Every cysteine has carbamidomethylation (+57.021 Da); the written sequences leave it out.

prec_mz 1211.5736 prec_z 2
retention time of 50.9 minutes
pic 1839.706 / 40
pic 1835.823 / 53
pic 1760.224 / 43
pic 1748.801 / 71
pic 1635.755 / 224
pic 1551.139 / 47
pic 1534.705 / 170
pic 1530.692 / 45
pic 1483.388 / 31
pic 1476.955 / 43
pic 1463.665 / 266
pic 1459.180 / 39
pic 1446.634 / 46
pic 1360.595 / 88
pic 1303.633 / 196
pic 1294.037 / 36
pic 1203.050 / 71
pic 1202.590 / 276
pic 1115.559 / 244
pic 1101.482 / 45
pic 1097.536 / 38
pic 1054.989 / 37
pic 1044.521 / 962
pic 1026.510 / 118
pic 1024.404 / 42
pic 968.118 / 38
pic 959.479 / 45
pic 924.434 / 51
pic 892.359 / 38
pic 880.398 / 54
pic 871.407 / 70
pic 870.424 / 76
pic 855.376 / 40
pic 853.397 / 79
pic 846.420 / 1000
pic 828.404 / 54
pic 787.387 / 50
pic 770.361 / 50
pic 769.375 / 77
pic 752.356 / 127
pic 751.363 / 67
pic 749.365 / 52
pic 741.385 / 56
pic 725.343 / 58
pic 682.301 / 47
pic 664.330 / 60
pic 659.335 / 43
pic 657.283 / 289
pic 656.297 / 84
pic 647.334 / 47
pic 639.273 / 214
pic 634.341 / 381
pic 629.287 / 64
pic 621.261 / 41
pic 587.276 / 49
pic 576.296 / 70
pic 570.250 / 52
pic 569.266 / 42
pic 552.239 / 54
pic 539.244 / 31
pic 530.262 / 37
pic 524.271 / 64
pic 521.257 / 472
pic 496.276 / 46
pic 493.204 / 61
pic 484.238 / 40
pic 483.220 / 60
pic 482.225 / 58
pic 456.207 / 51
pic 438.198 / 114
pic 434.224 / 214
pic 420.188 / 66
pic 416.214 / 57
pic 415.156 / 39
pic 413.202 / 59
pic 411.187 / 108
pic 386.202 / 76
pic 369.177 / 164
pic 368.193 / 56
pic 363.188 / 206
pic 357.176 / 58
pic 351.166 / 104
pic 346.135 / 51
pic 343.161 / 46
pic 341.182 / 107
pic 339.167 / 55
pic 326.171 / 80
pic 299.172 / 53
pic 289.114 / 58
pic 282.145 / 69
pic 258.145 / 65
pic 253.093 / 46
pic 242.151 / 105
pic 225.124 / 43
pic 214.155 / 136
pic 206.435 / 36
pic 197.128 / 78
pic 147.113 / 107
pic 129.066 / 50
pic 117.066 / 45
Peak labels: 147.113 y1; 214.155 a2; 225.124 b2-NH3; 242.151 b2; 258.145 y2-H2O; 282.145 b3-NH3; 289.114 int(SSN); 299.172 b3; 326.171 int(PDI); 346.135 int(GSSN); 357.176 int(TSAP); 363.188 y3; 368.193 b4-H2O; 369.177 b4-NH3; 386.202 b4; 411.187 int(PTPD); 413.202 int(PDIS); 416.214 y4-H2O; 434.224 y4; 456.207 b5-NH3; 484.238 int(PDISA); 521.257 y5; 524.271 int(PTPDI); 569.266 b6-H2O; 570.250 b6-NH3; 587.276 b6; 634.341 y6; 656.297 b7-H2O; 657.283 b7-NH3; 749.365 y7; 770.361 b8-NH3; 787.387 b8; 828.404 y8-H2O; 846.420 y8; 870.424 b9-H2O; 871.407 b9-NH3; 959.479 b10; 1026.510 y10-H2O; 1044.521 y10; 1115.559 y11; 1202.590 y12; 1203.050 precursor-NH3++; 1303.633 y13; 1446.634 y14-NH3; 1463.665 y14; 1534.705 y15; 1635.755 y16
Leading candidate: QLGSSNSLTACTSAPTPDISASEK
Posterior probability: 0.99
PTMs: only the fixed ones | Molecular formula: C98H164N28O41S | Backbone bonds with an ion: 18 of 23 | Neutral mass: 2421.133 Da

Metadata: Sample organism: Homo sapiens. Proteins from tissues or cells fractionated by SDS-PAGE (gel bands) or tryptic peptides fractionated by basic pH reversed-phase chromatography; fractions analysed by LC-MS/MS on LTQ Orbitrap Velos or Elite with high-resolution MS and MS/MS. The sample: clinical group: histologically normal; time: adult; material: testis; extract: basic reversed-phase peptide fractionation; method: basic reversed-phase fractionation, LTQ Orbitrap Elite; fraction: 04. The protease used was trypsin. Ion dissociation was performed by HCD.